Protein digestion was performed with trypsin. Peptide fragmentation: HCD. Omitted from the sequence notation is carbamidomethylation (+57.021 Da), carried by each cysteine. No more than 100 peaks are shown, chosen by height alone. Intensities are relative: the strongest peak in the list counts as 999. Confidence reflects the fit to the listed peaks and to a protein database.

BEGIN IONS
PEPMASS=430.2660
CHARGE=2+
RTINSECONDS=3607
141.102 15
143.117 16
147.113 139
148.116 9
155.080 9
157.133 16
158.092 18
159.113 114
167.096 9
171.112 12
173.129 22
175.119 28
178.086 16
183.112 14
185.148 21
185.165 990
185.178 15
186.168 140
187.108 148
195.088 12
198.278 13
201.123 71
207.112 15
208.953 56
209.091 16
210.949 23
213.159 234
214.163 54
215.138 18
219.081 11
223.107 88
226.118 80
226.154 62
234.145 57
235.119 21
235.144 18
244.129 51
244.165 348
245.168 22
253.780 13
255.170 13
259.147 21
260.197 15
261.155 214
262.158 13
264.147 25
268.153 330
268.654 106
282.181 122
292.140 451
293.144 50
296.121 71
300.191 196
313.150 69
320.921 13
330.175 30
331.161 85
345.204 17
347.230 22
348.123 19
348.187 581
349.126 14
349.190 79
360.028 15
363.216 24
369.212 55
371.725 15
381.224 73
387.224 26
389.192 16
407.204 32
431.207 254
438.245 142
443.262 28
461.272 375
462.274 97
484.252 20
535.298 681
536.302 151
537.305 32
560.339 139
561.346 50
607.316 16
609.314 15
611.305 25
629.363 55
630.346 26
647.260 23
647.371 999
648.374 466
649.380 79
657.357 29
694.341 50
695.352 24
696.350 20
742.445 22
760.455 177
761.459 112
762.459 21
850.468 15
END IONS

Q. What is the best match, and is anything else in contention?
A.
  VLSVISNK, 99%

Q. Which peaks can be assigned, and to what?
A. 147.113 = y1 +K, 261.155 = y2 +N, 348.187 = y3 +S, 461.272 = y4 +I, 560.339 = y5 +V, 647.371 = y6 +S, 760.455 = y7 +L, 213.159 = b2 +VL, 300.191 = b3 +S, 244.129 = y2-NH3, 330.175 = y3-H2O, 331.161 = y3-NH3, 443.262 = y4-H2O, 629.363 = y6-H2O, 630.346 = y6-NH3, 742.445 = y7-H2O, 371.725 = y7-H2O^2, 282.181 = b3-H2O, 185.165 = a2, 159.113 = internal SV-CO, 173.129 = internal LS-CO, 183.112 = internal LS-H2O, 187.108 = internal SV, 201.123 = internal LS, 387.224 = internal SVIS, 148.116 = y1 M+1, 186.168 = a2 M+1, 214.163 = b2 M+1, 262.158 = y2 M+1, 349.190 = y3 M+1, 462.274 = y4 M+1, 561.346 = y5 M+1, 648.374 = y6 M+1, 649.380 = y6 M+2, 761.459 = y7 M+1, 762.459 = y7 M+2

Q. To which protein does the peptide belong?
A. S1/P1 Nuclease (AZI86_08685, A0A150WRT3, Bdellovibrio bacteriovorus), residues 248 to 255; it is shared, with other genes numbering 3.

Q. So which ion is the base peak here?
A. The ion at m/z 647.371 is y6, corresponding to the last 6 residues (SVISNK), charge 1+.